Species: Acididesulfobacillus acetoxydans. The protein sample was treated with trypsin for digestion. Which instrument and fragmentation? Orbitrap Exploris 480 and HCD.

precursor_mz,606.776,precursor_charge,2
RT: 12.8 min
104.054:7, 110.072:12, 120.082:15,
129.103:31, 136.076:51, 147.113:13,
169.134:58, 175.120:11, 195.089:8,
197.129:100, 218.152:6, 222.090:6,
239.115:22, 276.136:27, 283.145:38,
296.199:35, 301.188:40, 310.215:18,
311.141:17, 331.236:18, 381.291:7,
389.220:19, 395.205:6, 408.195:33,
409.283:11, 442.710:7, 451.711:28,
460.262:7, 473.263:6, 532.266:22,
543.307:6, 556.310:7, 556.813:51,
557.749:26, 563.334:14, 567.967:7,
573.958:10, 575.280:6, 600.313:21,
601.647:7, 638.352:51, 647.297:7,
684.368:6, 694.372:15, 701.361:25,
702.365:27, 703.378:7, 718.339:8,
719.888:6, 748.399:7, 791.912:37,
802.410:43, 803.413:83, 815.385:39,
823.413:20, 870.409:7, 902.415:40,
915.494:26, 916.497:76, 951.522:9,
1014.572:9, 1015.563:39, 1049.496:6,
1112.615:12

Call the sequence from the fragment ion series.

The precursor ion (m/z 606.776, charge 2+) has a neutral mass of 1211.537 Da.

y ladder (C-terminus first), start = water + proton (19.018):
y1 175.120: +156.102 = R
y3 395.205: +220.085 = a gap that could be G + Y
y4 532.266: +137.061 = H
y5 647.297: +115.031 = D
y6 718.339: +71.042 = A
y7 815.385: +97.046 = P
y8 902.415: +87.030 = S
y9 1049.496: +147.081 = F
Gap from the last y ion to MH+: 163.05 = Y

Combined: YFSPADH<220.085>R. These steps give only the mass of each gap.

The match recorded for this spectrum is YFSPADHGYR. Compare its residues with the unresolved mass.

220.085 = GY (calculated 220.085)
Peptide mass: 1211.536 Da (calculated).

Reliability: confident, 99%
Ions assigned: 175.120 y1, 395.205 y3, 532.266 y4, 647.297 y5, 718.339 y6, 815.385 y7, 408.195 y7(2+), 902.415 y8, 451.711 y8(2+), 1049.496 y9, 311.141 b2, 442.710 y8-18(2+), 283.145 a2, 110.072 immonium H, 120.082 immonium F, 136.076 immonium Y
Looks chimeric with: VPVITTGAGNPGK/2 at m/z 605.85, with 147.113 y1, 197.129 b2, 296.199 b3, 301.188 y3, 409.283 b4, 600.313 y7, 701.361 y8, 802.410 y9, 915.494 y10